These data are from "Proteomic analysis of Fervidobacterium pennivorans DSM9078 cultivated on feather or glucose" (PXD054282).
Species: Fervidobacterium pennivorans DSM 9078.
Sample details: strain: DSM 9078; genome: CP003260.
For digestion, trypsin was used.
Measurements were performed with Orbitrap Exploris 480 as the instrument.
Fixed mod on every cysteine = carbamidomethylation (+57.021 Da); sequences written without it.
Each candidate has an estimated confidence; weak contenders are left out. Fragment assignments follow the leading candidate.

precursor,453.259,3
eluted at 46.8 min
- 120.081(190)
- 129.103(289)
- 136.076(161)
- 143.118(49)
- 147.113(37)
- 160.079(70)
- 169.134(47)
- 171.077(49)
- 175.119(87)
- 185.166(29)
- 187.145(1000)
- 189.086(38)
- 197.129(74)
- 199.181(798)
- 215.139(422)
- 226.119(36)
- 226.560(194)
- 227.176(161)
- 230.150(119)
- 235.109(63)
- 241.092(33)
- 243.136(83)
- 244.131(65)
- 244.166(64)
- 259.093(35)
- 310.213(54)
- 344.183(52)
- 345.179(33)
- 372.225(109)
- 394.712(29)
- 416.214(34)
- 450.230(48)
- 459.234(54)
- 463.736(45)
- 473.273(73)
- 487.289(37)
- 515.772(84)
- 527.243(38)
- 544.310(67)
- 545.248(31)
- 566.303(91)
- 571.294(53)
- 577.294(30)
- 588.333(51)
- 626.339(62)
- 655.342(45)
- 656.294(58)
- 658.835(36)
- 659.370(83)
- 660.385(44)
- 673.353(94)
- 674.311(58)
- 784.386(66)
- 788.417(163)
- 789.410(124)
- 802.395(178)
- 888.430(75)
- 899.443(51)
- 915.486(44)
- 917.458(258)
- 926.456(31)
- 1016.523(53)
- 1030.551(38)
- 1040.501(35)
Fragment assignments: 199.181 a2, 227.176 b2, 244.166 y2, 310.213 b3-H2O, 344.183 internal TLE, 345.179 internal TKD, 372.225 internal KDK, 394.712 y7++, 416.214 internal ATKD, 450.230 y8-H2O++, 459.234 y8++, 473.273 internal TKDK, 487.289 y4, 515.772 y9++, 566.303 y10++, 588.333 y5, 659.370 y6, 788.417 y7, 899.443 y8-H2O, 917.458 y8, 1030.551 y9
Call: LLTLEEATKDKP
Confidence in the match: confident, 99%
Modifications: none
Chemical formula: C60H104N14O21
Calculated mass: 1356.7500 Da
Matched intensity: 35%
Bonds covered: 8 of 11
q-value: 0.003
Species: Fervidobacterium pennivorans
Precursor neutral mass: 1356.755 Da